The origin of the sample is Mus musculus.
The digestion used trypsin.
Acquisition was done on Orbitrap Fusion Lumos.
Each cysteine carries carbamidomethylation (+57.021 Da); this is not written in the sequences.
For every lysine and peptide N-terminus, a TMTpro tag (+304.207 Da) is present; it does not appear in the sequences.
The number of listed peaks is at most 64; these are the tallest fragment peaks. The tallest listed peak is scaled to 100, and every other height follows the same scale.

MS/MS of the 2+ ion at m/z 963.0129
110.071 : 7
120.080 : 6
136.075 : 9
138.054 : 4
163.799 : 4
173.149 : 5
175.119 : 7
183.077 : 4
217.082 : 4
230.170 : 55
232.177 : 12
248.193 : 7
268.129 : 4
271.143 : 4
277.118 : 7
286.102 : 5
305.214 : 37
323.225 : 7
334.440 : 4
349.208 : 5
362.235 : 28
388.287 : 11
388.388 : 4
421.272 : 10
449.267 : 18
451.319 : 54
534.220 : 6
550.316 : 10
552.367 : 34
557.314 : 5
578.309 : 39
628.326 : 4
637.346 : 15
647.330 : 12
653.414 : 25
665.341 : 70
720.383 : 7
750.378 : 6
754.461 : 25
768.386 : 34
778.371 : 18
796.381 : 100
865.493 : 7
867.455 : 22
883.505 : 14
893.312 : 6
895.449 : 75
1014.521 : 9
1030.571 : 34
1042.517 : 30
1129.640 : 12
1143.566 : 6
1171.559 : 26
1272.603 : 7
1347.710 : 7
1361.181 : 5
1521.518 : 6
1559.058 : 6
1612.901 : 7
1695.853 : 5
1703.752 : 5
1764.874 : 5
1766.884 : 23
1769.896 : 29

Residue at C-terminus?
K = lysine.

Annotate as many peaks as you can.
y1 at 451.32, y2 at 552.37, y3 at 653.41, y4 at 754.46, y5 at 883.51, y6 at 1030.57, y7 at 1129.64, y9 at 1347.71, b1 at 362.24, b2 at 449.27, b3 at 578.31, b4 at 665.34, b5 at 796.38, b6 at 895.45, b7 at 1042.52, b8 at 1171.56, b9 at 1272.60, y5-H2O at 865.49, b4-H2O at 647.33, b5-H2O at 778.37, a2 at 421.27, a3 at 550.32, a4 at 637.35, a5 at 768.39, a6 at 867.46, a7 at 1014.52, a8 at 1143.57, SE internal at 217.08, FE internal at 277.12, imm(F) at 120.08, cleaved tag at 305.21

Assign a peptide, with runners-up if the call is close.
GSESMVFETTTK
Reliability: firm

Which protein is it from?
Nuclear pore complex protein Nup133 (Nup133, Q8R0G9), residues 497 to 508.